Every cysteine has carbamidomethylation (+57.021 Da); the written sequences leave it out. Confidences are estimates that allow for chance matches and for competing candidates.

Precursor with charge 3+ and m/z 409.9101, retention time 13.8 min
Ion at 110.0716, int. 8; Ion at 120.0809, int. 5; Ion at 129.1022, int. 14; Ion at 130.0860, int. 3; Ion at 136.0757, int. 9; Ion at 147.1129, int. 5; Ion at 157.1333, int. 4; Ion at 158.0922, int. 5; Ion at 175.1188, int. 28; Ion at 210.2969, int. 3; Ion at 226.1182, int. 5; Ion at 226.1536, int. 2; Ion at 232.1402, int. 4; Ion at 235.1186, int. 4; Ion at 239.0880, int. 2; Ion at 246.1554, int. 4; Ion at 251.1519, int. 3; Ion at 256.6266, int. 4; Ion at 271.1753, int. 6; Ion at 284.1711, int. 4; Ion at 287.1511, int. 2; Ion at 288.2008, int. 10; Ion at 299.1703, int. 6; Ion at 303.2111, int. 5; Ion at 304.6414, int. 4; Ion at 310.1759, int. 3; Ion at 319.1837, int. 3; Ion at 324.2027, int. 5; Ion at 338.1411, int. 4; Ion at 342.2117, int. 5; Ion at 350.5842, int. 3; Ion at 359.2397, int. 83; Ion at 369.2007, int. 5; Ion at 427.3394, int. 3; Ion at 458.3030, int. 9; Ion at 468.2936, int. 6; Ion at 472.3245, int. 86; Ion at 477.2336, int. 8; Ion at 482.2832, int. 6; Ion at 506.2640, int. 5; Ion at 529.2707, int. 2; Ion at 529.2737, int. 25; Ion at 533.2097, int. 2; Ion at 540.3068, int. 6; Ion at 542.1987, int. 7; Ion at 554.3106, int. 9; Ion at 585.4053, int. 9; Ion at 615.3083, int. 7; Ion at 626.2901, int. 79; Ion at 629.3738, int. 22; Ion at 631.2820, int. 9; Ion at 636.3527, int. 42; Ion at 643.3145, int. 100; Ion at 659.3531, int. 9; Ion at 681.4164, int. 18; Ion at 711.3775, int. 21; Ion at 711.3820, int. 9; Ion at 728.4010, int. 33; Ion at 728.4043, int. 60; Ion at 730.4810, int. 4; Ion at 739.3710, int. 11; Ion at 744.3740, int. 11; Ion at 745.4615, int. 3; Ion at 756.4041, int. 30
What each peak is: y1 +R = 175.1188; y2 +L = 288.2008; y3 +A = 359.2397; y4 +I = 472.3245; y5 +I = 585.4053; b4 = 529.2737; b5 +N = 643.3145; b6 +I = 756.4041; y1-NH3 = 158.0922; y2-NH3 = 271.1753; y3-NH3 = 342.2117; b4-NH3++ = 256.6266; b5-NH3 = 626.2901; b6-NH3 = 739.3710; a6 = 728.4043
Match: KREDNIIALR
Probability: 99%
Other possibilities: none
Monoisotopic mass: 1226.7095 Da
Mass error: -0.9 ppm
Explained intensity: 59%
Bonds covered: 6 of 9
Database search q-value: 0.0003
Protein: Importin subunit alpha (CHLRE_04g215850v5, A8J9Q1)
Organism: Chlamydomonas reinhardtii
Neutral mass: 1226.708 Da
Residues the ladder does not order: K1-D4

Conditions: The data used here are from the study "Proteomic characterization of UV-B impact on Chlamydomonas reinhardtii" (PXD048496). The origin of the sample is Chlamydomonas reinhardtii. The sample: material: cells, membrane-enriched pellet; treatment: control (UV-B blocked); time: 16 h; medium: High Salt Medium. The protein sample was treated with trypsin for digestion. Which instrument? Q Exactive HF.